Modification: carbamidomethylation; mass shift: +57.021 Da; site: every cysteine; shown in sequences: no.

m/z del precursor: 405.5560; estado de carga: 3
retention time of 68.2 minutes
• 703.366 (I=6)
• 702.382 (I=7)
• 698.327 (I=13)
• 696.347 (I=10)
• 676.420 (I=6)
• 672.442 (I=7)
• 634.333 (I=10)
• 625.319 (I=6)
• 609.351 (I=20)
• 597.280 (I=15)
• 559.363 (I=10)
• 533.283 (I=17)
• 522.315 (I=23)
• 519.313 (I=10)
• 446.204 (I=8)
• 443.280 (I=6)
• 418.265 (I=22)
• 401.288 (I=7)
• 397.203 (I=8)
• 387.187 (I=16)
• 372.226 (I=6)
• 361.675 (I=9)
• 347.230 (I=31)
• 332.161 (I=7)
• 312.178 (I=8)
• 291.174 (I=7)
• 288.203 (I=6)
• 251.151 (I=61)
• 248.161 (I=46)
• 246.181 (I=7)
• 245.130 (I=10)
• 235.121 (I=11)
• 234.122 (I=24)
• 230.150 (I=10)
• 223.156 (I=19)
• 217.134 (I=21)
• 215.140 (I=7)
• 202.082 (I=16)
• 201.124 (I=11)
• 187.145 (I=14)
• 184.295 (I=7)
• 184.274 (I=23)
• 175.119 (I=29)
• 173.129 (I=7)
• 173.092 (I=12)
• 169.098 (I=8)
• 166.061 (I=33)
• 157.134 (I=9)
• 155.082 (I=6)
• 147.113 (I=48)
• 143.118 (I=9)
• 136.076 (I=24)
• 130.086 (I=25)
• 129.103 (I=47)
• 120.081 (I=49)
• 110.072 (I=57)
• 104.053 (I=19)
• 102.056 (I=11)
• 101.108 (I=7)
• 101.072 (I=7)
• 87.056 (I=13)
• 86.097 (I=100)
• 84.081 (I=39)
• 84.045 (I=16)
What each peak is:
84.081: immonium K-17
86.097: immonium L/I
87.056: immonium N
101.108: immonium K
110.072: immonium H
120.081: immonium F
129.103: y1-18
130.086: y1-17
147.113: y1
155.082: int. TA-18
173.092: int. TA
201.124: y4-17(2+)
202.082: int. SN
217.134: int. PF-28
223.156: a2
230.150: y2-18
235.121: int. HP
245.130: int. PF
248.161: y2
251.151: b2
332.161: int. PFS
347.230: y3
418.265: y4
446.204: int. PFSN
519.313: y5
696.347: b6
702.382: y7-18
703.366: y7-17
Possible identities:
1. IHPFSNTAVTK 99%
Theoretical neutral mass: 1213.6455 Da
Mass error: +0.5 ppm
Intensity explained: 61%
Observed mass: 1213.646 Da

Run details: The sample was taken from Homo sapiens. Recorded for this sample: material: high-grade serous ovarian tumour tissue; clinical group: high-grade serous ovarian cancer. Enzyme: trypsin. These are HCD spectra.